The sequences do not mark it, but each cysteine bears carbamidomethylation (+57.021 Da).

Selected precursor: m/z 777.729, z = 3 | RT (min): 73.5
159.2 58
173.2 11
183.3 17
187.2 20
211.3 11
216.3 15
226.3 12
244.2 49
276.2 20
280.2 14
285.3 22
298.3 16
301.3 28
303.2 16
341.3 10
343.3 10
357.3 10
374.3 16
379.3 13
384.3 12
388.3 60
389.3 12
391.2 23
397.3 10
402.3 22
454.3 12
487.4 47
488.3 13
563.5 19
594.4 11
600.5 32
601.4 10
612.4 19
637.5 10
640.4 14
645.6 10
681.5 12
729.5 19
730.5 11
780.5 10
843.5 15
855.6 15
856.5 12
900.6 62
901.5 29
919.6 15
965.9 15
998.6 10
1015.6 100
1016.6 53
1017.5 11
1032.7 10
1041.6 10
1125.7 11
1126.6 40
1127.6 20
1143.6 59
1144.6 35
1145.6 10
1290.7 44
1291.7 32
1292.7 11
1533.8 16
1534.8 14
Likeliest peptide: VSGSAPISVGWFQDGNEIVSGPK, 99%
Molecular formula: C104H159N27O34
Explained intensity: 79%
Bonds covered: 15 of 22
From protein: Titin (TTN, Q8WZ42)
Organism: Homo sapiens
Neutral mass: 2330.165 Da
Peak labels: Imm-W 159.2 | b2 187.2 | a3 216.3 | y2-H2O or b3-H2O 226.3 | y2 or b3 244.2 | y3 301.3 | a4 303.2 | a5 374.3 | b5-H2O 384.3 | y4 388.3 | y4 13C 389.3 | b5 402.3 | y5 487.4 | y5 13C 488.3 | y11-H2O²⁺ 563.5 | b7-H2O 594.4 | y6 600.5 | y6 13C 601.4 | b7 612.4 | b8-H2O 681.5 | y7 729.5 | y7 13C 730.5 | b9-H2O 780.5 | y8 843.5 | b10 855.6 | y9 900.6 | y9 13C 901.5 | y18²⁺ 965.9 | y10-NH3 998.6 | y10 1015.6 | y10 13C 1016.6 | b11 1041.6 | y11-H2O 1125.7 | y11-NH3 1126.6 | y11-NH3 13C 1127.6 | y11 1143.6 | y11 13C 1144.6 | y12 1290.7 | y12 13C 1291.7 | y14 1533.8 | y14 13C 1534.8

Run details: Sampled organism(s): Homo sapiens. The proteins were cleaved with trypsin. Spectra were recorded on Orbitrap Fusion Lumos using HCD fragmentation. Fragments were measured at unit resolution, so match them within 0.5 m/z.